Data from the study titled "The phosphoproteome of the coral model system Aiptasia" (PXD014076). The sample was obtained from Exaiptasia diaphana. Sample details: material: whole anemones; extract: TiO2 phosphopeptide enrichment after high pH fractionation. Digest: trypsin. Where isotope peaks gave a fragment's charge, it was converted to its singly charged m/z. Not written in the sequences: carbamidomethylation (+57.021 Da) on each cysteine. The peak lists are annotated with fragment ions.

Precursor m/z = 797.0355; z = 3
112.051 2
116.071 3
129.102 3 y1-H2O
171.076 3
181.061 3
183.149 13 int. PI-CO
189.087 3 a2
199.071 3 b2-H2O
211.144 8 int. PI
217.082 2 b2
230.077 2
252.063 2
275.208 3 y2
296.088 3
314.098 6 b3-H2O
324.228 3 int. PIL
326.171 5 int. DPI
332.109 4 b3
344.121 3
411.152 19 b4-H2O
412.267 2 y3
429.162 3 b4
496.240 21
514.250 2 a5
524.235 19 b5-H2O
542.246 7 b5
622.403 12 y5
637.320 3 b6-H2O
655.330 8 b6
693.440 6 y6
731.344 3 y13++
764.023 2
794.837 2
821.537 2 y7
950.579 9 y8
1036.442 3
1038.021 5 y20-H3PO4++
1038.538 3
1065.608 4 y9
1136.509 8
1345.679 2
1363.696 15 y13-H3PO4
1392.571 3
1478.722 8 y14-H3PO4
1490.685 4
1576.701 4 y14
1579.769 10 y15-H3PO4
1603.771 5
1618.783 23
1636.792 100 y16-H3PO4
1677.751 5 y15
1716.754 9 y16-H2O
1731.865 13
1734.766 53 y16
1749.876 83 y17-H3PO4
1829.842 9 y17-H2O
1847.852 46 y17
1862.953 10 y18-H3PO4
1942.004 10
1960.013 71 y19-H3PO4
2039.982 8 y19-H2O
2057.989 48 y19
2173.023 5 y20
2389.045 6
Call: ESDPILGTDGS(ph)GDDEKAPLHKK, firm, 99%
Monoisotopic mass: 2388.0846 Da; Precursor mass error: +0.0 ppm; Intensity explained: 84%; Backbone bonds with an ion: 15 of 21; Protein: Sodium/calcium exchanger membrane region domain-containing protein (A0A913XSM6); Location: 330-351; Species: Exaiptasia diaphana; Stretches of unproven order: E1-S2, G10-D13, P18-L19